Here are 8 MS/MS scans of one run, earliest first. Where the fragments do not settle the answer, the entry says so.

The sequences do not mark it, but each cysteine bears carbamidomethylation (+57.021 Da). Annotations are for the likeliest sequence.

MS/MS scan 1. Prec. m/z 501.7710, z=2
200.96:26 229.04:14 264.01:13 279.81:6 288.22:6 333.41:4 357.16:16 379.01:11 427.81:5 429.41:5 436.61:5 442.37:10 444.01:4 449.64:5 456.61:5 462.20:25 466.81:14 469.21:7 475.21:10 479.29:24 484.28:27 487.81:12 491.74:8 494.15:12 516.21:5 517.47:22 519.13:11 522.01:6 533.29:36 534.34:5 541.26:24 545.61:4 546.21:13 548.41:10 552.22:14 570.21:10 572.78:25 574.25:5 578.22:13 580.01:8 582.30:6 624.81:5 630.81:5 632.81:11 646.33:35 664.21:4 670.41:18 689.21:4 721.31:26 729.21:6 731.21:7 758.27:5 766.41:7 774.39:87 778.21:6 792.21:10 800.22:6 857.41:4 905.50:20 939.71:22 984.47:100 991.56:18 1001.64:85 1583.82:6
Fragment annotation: y4 462.20, y5 533.29, y6 646.33, y7 774.39, b2 229.04, b3 357.16, b5 541.26, b6 670.41, y5-NH3 516.21, a2 200.96, y5 isotope 534.34
Peptide call: DIQLAEEGK - 0.95
Molecular formula: C42H71N11O17; Intensity explained: 29%; Backbone bonds with an ion: 5 of 8; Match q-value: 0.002; Source protein: Adenosylhomocysteinase (ahcY, A0A975GNU8); Organism: Desulfonema magnum; Residues whose order the peaks leave open: D1-I2, E7-K9

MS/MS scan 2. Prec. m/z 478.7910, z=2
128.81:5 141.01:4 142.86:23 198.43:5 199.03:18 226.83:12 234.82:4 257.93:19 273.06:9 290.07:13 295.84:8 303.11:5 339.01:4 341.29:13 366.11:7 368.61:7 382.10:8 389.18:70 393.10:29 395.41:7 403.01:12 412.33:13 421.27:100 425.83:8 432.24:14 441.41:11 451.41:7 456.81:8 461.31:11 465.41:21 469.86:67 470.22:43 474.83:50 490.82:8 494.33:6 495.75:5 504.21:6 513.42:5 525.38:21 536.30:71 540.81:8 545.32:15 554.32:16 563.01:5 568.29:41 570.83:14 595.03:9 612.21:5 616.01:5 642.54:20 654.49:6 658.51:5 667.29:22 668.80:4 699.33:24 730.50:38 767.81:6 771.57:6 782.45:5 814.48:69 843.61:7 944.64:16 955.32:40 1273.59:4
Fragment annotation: y2 303.11, y3 432.24, y4 545.32, y4^2 273.06, y6 730.50, y7 843.61, b3 341.29, b4 412.33, b5 525.38, b6 654.49, b7 782.45, b4-NH3 395.41, parent-H2O^2 469.86
Peptide call: ILNALEQR - 0.90
Molecular formula: C41H73N13O13; Intensity explained: 19%; Backbone bonds with an ion: 7 of 7; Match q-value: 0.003; Source protein: methylmalonyl-CoA mutase (sbm, A0A975BQT2); Organism: Desulfonema magnum; Residues whose order the peaks leave open: none

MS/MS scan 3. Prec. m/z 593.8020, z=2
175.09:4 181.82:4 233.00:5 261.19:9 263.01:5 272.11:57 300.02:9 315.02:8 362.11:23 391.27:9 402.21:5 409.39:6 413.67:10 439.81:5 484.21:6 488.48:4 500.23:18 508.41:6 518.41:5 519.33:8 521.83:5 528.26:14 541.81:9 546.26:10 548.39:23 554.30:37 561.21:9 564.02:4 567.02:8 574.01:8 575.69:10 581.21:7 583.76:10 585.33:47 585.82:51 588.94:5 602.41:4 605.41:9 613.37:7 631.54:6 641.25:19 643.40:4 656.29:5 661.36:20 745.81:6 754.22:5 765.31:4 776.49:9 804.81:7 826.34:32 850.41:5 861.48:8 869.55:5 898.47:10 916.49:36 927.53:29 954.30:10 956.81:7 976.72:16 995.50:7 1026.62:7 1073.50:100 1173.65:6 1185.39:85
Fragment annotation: y1 175.09, y4 402.21, y6 546.26, y7 661.36, y9 861.48, y10 976.72, y11 1073.50, b6 641.25, y7-H2O 643.40, b5-H2O 508.41, a6 613.37, y6-H2O or y11-H2O^2 528.26
Peptide call: IPDSIDSGGGIR - 0.95
Molecular formula: C49H83N15O19; Intensity explained: 23%; Backbone bonds with an ion: 7 of 11; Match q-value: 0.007; Source protein: Periplasmic binding domain-containing protein (dnm_011140, A0A975GL20); Organism: Desulfonema magnum; Residues whose order the peaks leave open: S4-I5, S7-G8, G9-I11

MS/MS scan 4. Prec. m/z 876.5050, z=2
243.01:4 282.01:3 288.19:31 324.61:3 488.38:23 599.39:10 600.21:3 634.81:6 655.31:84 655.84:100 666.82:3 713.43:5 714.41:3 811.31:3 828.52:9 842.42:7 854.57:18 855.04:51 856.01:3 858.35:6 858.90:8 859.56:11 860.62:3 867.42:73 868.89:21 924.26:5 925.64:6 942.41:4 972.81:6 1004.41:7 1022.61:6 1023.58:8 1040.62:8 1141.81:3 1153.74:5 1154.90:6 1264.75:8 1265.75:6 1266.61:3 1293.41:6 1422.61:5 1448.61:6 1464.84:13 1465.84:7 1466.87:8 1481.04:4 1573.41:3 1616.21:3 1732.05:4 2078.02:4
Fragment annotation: y2 288.19, y8 1040.62, b13 1464.84, y8-H2O 1022.61, y8-NH3 1023.58, y5 or b6 599.39, parent-H2O^2 867.42, b13 isotope 1465.84
Peptide call: QAQGTLLERRSHSLR - 0.60

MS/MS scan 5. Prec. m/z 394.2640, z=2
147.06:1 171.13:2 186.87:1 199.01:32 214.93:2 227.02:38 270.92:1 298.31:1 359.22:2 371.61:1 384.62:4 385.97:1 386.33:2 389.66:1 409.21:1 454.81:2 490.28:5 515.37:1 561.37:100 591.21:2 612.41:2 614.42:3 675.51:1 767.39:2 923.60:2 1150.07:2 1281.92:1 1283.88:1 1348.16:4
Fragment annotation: y1 147.06, y3 359.22, y4 490.28, y5 561.37, b2 227.02, a2 199.01
Peptide call: ILAMVLK - 0.70

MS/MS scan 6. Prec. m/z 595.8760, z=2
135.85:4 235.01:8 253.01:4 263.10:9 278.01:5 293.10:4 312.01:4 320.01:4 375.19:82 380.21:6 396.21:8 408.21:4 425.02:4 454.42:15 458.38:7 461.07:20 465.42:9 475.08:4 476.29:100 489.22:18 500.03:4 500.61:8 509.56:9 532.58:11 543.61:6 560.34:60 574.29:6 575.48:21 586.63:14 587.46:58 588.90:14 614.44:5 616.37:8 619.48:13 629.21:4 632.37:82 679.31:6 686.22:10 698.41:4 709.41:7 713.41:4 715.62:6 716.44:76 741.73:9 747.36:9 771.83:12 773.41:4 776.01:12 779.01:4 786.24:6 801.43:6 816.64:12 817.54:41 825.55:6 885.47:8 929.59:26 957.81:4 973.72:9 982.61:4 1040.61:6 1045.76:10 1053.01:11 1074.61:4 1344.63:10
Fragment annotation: y5 587.46, y6 715.62, y7 816.64, b3 375.19, b4 476.29, y6-NH3 698.41, b4-H2O 458.38, b7-NH3 773.41, b8-H2O 885.47
Peptide call: RAFTKSVIIR - 0.55

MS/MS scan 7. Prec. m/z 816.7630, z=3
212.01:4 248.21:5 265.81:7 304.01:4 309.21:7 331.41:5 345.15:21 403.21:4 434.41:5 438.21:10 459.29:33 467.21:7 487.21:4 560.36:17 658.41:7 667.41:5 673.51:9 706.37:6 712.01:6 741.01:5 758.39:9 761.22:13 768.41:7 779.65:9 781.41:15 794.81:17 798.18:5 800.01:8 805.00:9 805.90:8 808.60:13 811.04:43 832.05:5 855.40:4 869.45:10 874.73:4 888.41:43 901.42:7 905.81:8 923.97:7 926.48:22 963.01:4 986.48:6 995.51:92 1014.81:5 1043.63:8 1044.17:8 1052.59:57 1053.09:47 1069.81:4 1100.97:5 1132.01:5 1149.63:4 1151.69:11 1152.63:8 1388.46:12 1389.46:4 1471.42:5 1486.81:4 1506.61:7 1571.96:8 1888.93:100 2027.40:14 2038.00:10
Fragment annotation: y2 248.21, y3 345.15, y4 459.29, y5 560.36, y8^2 467.21, b14^2 758.39, b15^2 832.05, b16^2 888.41, b17 1888.93, b18^2 995.51, b19^2 1052.59, b20^2 1100.97, b18-H2O^2 986.48, b19-H2O^2 1043.63, y6 or y12^2 673.51, b21^2 or y20-H2O^2 1151.69, parent-H2O^3 811.04
Peptide call: GAEIHHAEEEGIELFLLTNPTK - 0.90
Molecular formula: C109H170N28O36; Intensity explained: 55%; Backbone bonds with an ion: 7 of 21; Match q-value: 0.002; Source protein: Glutamate synthase (NADPH), homotetrameric (dnm_073720, A0A975BU42); Organism: Desulfonema magnum; Residues whose order the peaks leave open: G1-L14, T21-K22

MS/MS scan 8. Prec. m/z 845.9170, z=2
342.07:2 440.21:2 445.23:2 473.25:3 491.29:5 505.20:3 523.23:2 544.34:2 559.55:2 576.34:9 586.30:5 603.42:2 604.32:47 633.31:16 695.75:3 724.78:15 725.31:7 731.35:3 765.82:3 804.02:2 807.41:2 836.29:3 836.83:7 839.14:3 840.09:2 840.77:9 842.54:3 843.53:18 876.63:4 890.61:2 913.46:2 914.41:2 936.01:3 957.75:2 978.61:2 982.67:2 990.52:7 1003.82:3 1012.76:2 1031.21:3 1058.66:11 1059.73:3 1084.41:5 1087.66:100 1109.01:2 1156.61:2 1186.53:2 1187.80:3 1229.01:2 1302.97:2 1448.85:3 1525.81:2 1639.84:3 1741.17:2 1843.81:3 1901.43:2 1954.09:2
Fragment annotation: y5 633.31, y7 843.53, y8 990.52, y9 1087.66, y12 1448.85, y12^2 724.78, b4 505.20, b5 604.32, b9 1058.66, b5-H2O 586.30, a5 576.34, b9 isotope 1059.73
Peptide call: IEFDVPFPLPEEMK - 0.90
Molecular formula: C80H119N15O23S; Intensity explained: 65%; Backbone bonds with an ion: 6 of 13; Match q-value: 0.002; Source protein: Quinone interacting membrane bound oxidoreductase, subunit B (qmoB, A0A975BTP3); Organism: Desulfonema magnum; Residues whose order the peaks leave open: I1-E2, F3-D4, P8-L9, P10-K14

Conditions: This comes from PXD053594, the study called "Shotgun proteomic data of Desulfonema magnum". Taxon: Desulfonema magnum str. Montpellier. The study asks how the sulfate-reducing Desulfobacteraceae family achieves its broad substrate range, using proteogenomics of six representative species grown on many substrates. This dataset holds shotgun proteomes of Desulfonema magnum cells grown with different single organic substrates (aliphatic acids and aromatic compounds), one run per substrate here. Experimental condition: material: cells; medium: 4-hydroxybenzoate; extract: whole-cell lysate, in-solution tryptic digest (shotgun). The proteins were cleaved with trypsin. The instrument was Bruker Daltonics amaZon series. The fragment scans are low resolution (about ±0.5 m/z).